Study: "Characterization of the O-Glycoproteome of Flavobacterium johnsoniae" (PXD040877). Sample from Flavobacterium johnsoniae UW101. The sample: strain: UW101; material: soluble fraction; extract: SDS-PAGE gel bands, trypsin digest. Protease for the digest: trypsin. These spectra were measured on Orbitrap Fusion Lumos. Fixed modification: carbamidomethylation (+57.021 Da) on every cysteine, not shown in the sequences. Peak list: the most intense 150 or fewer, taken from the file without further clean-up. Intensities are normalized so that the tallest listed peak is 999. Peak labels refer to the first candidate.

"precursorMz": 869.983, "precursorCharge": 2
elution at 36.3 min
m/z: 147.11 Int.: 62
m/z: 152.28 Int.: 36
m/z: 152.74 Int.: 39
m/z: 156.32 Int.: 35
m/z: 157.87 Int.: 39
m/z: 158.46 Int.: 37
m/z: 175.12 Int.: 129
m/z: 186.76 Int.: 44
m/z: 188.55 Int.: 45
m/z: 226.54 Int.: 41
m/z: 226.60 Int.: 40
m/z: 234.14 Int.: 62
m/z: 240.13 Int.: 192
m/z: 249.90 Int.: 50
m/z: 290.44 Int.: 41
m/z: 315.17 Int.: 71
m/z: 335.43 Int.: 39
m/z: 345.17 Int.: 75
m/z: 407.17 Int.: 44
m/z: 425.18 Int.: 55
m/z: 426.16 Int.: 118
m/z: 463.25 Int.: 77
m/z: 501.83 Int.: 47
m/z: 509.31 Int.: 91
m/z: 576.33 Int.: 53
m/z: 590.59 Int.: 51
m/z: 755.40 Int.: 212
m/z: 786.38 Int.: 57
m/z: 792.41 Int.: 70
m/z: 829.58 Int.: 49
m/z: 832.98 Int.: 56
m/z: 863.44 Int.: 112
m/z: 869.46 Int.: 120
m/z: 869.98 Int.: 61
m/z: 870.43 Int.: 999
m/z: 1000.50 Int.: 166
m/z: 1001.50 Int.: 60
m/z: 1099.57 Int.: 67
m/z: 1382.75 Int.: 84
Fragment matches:
  147.11 y1
  234.14 y2
  463.25 y4
  576.33 y5
  792.41 y7
  863.44 y8
  1000.50 y9
  1099.57 y10
  1382.75 y13
  345.17 y3-NH3
  240.13 b3-H2O
  509.31 b6-H2O
  869.98 precursor++
  425.18 int(HATD)
  1001.50 y9 isotope
Candidates, best first:
1) GTVVGLIVHATDITQSK (99%)
Calculated mass: 1737.9625 Da
Share of listed intensity explained: 35%
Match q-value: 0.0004
Source protein: histidine kinase (Fjoh_3789, A5FDB3)
Residues: 400-416
Protein's organism: Flavobacterium johnsoniae
Residues whose order the peaks leave open: G1-V4, G5-I7, T11-D12, T14-Q15